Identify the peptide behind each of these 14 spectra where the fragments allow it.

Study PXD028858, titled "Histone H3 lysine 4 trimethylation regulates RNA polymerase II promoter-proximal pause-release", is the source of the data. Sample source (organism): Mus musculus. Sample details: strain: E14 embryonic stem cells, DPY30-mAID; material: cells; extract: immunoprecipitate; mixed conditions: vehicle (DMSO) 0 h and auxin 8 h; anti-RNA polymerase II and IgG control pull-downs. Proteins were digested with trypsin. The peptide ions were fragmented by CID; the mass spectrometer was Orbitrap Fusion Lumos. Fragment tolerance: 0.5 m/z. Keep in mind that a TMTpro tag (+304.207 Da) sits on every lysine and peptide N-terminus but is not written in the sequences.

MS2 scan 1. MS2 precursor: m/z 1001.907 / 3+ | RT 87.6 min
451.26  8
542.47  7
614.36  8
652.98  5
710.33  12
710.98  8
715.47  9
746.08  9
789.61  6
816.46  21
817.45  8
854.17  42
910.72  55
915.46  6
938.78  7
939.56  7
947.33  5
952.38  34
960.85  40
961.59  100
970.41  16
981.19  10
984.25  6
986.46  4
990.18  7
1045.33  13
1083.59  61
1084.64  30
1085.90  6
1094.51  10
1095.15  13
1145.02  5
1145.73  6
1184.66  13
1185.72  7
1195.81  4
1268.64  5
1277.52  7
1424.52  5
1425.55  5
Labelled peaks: 451.26 y1 +K, 614.36 y2 +Y, 715.47 y3 +T, 816.46 y4 +T, 915.46 y5 +V, 986.46 y6 +A, 1083.59 y7 +P, 542.47 y7²⁺, 1184.66 y8 +T, 652.98 b6²⁺, 710.33 b7²⁺ +D, 746.08 b8²⁺ +A, 789.61 b9²⁺ +S, 854.17 b10²⁺ +E, 910.72 b11²⁺ +L, 960.85 b12²⁺ +T, 1045.33 b14²⁺ +PA, 1094.51 b15²⁺ +V, 1145.02 b16²⁺ +T, 1195.81 b17²⁺ +T, 817.45 y4 iso1, 1084.64 y7 iso1, 1185.72 y8 iso1
Match: EKPEVIDASELTPAVTTYK [99%]
Share of listed intensity explained: 61%
Measured neutral mass: 3002.699 Da
Residues whose order the peaks leave open: E1-I6

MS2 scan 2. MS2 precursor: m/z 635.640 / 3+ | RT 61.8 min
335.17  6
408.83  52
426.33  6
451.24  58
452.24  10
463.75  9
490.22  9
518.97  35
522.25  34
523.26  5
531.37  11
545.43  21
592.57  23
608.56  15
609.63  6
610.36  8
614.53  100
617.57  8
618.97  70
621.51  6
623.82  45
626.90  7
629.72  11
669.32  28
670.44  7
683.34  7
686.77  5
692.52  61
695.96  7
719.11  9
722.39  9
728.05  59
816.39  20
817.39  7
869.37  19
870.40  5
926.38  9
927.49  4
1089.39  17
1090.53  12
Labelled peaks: 451.24 y1 +K, 522.25 y2 +A, 816.39 y4 +M[Dioxidation]M, 408.83 y4²⁺, 490.22 y5²⁺ +Y, 518.97 y6²⁺ +G, 592.57 y7²⁺ +M[Oxidation], 686.77 y9²⁺ +ST, 722.39 b4, 869.37 b5 +M[Oxidation], 926.38 b6 +G, 463.75 b6²⁺, 1089.39 b7 +Y, 545.43 b7²⁺, 626.90 b8²⁺ +M[Dioxidation], 692.52 b9²⁺ +M, 728.05 b10²⁺ +A, 426.33 b5-H2O²⁺, 683.34 b9-H2O²⁺, 629.72 precursor-H2O³⁺, 452.24 y1 iso1, 523.26 y2 iso1, 817.39 y4 iso1, 870.40 b5 iso1, 927.49 b6 iso1, 1090.53 b7 iso1
Match: DNSTM[Oxidation]GYM[Dioxidation]MAK [45%]; or DNSTM[Oxidation]GYMM[Dioxidation]AK [40%]
Measured neutral mass: 1903.898 Da

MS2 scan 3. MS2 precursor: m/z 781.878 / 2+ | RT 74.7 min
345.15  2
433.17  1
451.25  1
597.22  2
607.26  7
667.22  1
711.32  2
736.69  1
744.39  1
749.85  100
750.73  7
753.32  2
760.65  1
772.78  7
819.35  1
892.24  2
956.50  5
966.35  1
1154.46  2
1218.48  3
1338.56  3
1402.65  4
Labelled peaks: 345.15 y3 +VAR, 607.26 y5 +FD, 597.22 b2 +YE, 744.39 b3 +M[Oxidation], 956.50 b5 +PD, 1218.48 b7 +FD, 772.78 precursor-H2O²⁺
Match: YEM[Oxidation]PDFDVAR [85%]; or another sequence or form [15%]
Share of listed intensity explained: 18%
Measured neutral mass: 1561.741 Da
Residues whose order the peaks leave open: Y1-E2, P4-D5, F6-D7, V8-R10

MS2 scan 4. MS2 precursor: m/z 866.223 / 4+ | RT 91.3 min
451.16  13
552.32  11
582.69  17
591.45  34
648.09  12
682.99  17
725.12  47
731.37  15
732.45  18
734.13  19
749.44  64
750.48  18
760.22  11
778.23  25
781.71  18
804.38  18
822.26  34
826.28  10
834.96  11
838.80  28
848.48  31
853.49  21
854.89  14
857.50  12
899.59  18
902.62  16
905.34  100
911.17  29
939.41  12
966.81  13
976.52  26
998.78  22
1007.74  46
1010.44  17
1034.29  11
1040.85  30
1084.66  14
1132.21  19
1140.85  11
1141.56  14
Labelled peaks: nothing assigned
Match: no peptide assigned
Measured neutral mass: 3460.863 Da

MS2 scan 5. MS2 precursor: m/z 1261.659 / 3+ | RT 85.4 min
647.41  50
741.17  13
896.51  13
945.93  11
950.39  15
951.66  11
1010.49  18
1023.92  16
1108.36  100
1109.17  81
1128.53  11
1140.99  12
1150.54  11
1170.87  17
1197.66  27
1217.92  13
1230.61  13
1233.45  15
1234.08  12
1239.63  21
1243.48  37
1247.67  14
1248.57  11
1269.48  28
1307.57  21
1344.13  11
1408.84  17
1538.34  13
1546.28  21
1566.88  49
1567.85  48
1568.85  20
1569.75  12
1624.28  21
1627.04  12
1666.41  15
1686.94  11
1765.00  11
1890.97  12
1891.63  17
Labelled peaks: 647.41 y3 +PVK, 950.39 y6 +TSD, 1010.49 y16²⁺, 1108.36 y18²⁺ +PV, 1307.57 y22²⁺, 1269.48 b10, 1566.88 b13 +PSL, 1247.67 y21-H2O²⁺, 1150.54 b9-H2O, 1243.48 b22-H2O²⁺, 945.93 y15²⁺ or b16²⁺, 1890.97 y15 or b16
Match: SDSSEVSATTPSLPVQPQSTQASLQTSDPVK with an M+2 precursor [50%]; or SDSSEVSATTPSLPVQ[Deamidated]PQSTQASLQTSDPVK with an M+1 precursor [5%]; or another sequence or form [45%]
Measured neutral mass: 3781.955 Da (M+2 peak)

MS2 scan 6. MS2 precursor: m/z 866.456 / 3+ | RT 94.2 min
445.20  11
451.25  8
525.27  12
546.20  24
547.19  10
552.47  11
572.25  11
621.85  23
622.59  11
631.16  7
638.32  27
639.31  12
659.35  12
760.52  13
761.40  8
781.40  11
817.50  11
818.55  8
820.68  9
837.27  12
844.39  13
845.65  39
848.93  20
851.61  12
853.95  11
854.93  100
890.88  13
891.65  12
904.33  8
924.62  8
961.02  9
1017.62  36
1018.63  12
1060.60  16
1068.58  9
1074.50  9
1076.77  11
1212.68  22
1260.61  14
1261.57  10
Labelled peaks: 445.20 y4, 546.20 y5 +T, 659.35 y6 +L, 817.50 y8 +GT, 904.33 y9 +S, 525.27 b2 +GY, 638.32 b3 +L, 1060.60 b7, 1260.61 b9 +TV, 631.16 b9²⁺, 890.88 b13²⁺, 781.40 b11-H2O²⁺, 961.02 b15-H2O²⁺, 1017.62 b16-H2O²⁺, 760.52 y7 or y14-H2O²⁺, 547.19 y5 iso1, 639.31 b3 iso1, 818.55 y8 iso1, 1261.57 b9 iso1
Match: GYLPEPVTVTW[Dioxidation]NSGTLTNGVR [85%]; or another sequence or form [15%]
Share of listed intensity explained: 42%
Measured neutral mass: 2596.346 Da
Residues whose order the peaks leave open: G1-Y2, P4-V7, T8-V9, T10-N12, G14-T15, N18-R21

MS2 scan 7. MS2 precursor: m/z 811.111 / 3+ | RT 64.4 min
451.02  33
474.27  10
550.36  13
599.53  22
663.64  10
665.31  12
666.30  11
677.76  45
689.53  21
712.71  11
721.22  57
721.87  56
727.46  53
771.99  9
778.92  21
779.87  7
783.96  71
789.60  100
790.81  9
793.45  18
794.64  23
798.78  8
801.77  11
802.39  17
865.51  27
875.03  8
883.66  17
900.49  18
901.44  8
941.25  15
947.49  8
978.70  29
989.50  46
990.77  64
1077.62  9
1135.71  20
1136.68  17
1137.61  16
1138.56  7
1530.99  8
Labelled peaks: 451.02 y1 +K, 550.36 y2 +V, 665.31 y3 +D, 794.64 y4 +E, 865.51 y5 +A, 978.70 y6 +I, 1077.62 y7 +V, 947.49 b5, 474.27 b5²⁺, 677.76 b10²⁺, 727.46 b11²⁺ +V, 783.96 b12²⁺ +I, 941.25 b15²⁺ +AED, 990.77 b16²⁺ +V, 875.03 b14-H2O²⁺
Match: RNEQN[Deamidated]GAAAHVIAEDVK [65%]; or RNEQ[Deamidated]NGAAAHVIAEDVK [20%]; or RN[Deamidated]EQNGAAAHVIAEDVK [15%]
Measured neutral mass: 2430.311 Da

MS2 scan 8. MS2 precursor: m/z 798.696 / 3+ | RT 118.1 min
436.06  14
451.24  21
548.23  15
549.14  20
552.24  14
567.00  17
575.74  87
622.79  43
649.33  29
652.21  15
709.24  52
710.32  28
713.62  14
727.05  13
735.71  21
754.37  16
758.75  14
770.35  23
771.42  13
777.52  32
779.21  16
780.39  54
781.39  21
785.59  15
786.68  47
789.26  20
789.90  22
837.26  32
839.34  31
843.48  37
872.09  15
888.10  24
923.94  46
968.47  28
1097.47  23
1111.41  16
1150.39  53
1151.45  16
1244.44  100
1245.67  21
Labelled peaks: 436.06 y3 +FNR, 652.21 y5 +SE, 709.24 y6 +G, 780.39 y7 +A, 837.26 y8 +G, 1150.39 y11 +PES, 575.74 y11²⁺, 649.33 y12²⁺ +M[Oxidation], 713.62 y13²⁺ +E, 839.34 b4, 968.47 b5 +E, 1097.47 b6 +E, 549.14 b6²⁺, 1244.44 b7 +M[Oxidation], 622.79 b7²⁺, 735.71 b9²⁺ +PE, 779.21 b10²⁺ +S, 843.48 b12²⁺ +GA, 872.09 b13²⁺ +G, 548.23 y4-NH3, 770.35 b10-H2O²⁺, 781.39 y7 iso1, 1151.45 y11 iso1
Match: IYQ[Deamidated]EEEM[Oxidation]PESGAGSEFNR [95%]
Share of listed intensity explained: 67%
Measured neutral mass: 2393.066 Da
Residues whose order the peaks leave open: I1-E4, P8-E9, S14-E15, F16-R18

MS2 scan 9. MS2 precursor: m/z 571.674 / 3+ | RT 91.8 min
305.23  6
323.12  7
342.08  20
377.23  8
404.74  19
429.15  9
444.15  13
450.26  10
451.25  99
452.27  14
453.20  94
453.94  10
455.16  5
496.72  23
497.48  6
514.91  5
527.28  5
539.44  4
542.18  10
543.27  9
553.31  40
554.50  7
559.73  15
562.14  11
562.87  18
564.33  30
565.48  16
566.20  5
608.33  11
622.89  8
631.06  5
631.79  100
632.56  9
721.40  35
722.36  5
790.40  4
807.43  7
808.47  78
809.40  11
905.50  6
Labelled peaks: 451.25 y1 +K, 564.33 y2 +L, 496.72 y6²⁺, 553.31 y7²⁺ +L, 608.33 b3 +FGV, 721.40 b4 +L, 404.74 b5²⁺ or y4²⁺, 444.15 b6-H2O²⁺ or y5-H2O²⁺, 453.20 y5²⁺ or b6²⁺, 631.79 b9²⁺ or y9²⁺, 808.47 y4 or b5, 722.36 b4 iso1
Match: FGVLSPDELK [99%]
Share of listed intensity explained: 69%
Measured neutral mass: 1712.000 Da
Residues whose order the peaks leave open: F1-V3, S5-E8

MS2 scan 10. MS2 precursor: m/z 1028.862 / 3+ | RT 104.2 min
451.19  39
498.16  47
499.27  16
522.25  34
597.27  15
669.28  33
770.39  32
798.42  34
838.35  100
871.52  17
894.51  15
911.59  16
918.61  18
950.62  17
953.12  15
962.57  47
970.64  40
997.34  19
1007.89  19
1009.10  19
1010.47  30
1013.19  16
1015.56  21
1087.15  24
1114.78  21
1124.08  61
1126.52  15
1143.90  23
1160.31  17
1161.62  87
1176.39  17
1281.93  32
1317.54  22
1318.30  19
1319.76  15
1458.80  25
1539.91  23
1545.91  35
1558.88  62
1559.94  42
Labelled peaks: 451.19 y1 +K, 522.25 y2 +A, 669.28 y3 +F, 798.42 y4 +E, 911.59 y5 +I, 1539.91 y10, 770.39 y10²⁺, 962.57 y14²⁺, 1124.08 y17²⁺ +PPE, 838.35 b5, 1161.62 b8 +PPE, 1458.80 b11 +PEA, 1545.91 b12 +S, 1143.90 b18²⁺, 1317.54 b21²⁺ +EFA, 894.51 y5-NH3, 1281.93 y20²⁺ or b20²⁺
Match: AFADEPPEPEASPSLW[Oxidation]EIEFAK [35%]; or another sequence or form [65%]
Measured neutral mass: 3083.564 Da

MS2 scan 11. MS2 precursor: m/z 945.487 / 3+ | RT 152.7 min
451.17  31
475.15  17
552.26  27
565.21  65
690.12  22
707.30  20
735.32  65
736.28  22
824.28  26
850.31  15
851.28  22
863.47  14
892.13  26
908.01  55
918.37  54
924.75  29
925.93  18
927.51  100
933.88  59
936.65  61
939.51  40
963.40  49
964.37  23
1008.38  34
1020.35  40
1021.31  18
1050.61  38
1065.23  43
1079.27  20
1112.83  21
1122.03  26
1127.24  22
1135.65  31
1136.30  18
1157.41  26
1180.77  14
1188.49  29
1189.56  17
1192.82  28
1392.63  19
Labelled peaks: 451.17 y1 +K, 565.21 y2 +N, 735.32 y4 +GI, 824.28 y13²⁺, 908.01 y15²⁺ +PA, 936.65 y16²⁺ +G, 1180.77 y21²⁺, 475.15 b2 +GI, 850.31 b6, 963.40 b7 +L, 1020.35 b8 +G, 1188.49 b10 +PA, 863.47 b15²⁺, 892.13 b16²⁺ +G, 1050.61 b19²⁺ +IGF, 1079.27 b20²⁺ +G, 1135.65 b21²⁺ +I, 1192.82 b22²⁺ +N, 964.37 b7 iso1, 1021.31 b8 iso1, 1189.56 b10 iso1
Match: GIGM[Oxidation]GNLGPAGM[Dioxidation]GMEGIGFGINK [20%]; or GIGM[Oxidation]GNLGPAGMGM[Dioxidation]EGIGFGINK [15%]; or another sequence or form [65%]
Measured neutral mass: 2833.439 Da

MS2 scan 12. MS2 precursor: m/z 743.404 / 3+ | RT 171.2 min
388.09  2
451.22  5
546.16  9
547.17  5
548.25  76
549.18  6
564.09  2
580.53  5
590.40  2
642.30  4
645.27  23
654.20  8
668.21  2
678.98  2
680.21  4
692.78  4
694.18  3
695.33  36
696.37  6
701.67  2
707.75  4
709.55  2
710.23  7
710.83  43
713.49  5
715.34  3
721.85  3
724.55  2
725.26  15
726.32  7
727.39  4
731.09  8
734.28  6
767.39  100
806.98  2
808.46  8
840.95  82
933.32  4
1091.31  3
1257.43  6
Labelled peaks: 451.22 y1 +K, 695.33 y3 +FP, 808.46 y4 +I, 1091.31 b8, 546.16 b8²⁺, 654.20 b10²⁺ +SQ[Deamidated], 710.83 b11²⁺ +L, 767.39 b12²⁺ +I, 645.27 b10-H2O²⁺, 548.25 y2 or b3, 840.95 b13²⁺ or y12²⁺, 696.37 y3 iso1
Match: AGDVEEDASQ[Deamidated]LIFPK [40%]; or another sequence or form [60%]
Measured neutral mass: 2227.190 Da

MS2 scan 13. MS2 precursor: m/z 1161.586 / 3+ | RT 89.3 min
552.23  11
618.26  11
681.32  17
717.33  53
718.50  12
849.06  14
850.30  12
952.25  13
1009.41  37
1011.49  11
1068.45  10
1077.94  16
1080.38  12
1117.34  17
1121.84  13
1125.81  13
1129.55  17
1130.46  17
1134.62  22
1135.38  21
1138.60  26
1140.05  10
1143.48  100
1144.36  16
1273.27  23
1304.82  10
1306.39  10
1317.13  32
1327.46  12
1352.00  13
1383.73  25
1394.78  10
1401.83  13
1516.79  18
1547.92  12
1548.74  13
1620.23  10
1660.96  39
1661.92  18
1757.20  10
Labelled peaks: 552.23 y2 +TK, 681.32 y3 +E, 1009.41 y7, 1080.38 y8 +A, 618.26 b3 +AEL, 717.33 b4 +V, 1352.00 b23²⁺, 1068.45 y18-NH3²⁺ or y18-H2O²⁺, 718.50 b4 iso1
Match: AELVPEQEEAM[Oxidation]LPVEESEAAGDGVETK with an M+1 precursor [85%]; or another sequence or form [15%]
Share of listed intensity explained: 23%
Measured neutral mass: 3481.736 Da (M+1 peak)
Residues whose order the peaks leave open: A1-L3, P5-A19, G21-G23, T26-K27

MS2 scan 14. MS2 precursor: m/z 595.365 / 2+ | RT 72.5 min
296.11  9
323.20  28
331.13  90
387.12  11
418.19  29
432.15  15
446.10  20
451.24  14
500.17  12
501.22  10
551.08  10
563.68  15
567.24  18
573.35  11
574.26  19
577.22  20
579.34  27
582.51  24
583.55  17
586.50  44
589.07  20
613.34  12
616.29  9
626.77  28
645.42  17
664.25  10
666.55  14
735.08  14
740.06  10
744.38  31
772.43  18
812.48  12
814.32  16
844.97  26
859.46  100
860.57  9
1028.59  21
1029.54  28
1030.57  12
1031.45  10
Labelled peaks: 331.13 y3 +GVR, 446.10 y4 +N[Deamidated], 616.29 y6 +AV, 772.43 y8 +GV, 418.19 b1 +I, 574.26 b3 +GV, 645.42 b4 +A, 744.38 b5 +V, 859.46 b6 +N[Deamidated], 586.50 precursor-H2O²⁺, 860.57 b6 iso1
Match: IGVAVN[Deamidated]GVR [98%]
Share of listed intensity explained: 45%
Measured neutral mass: 1188.715 Da
Residues whose order the peaks leave open: G2-V3, G7-R9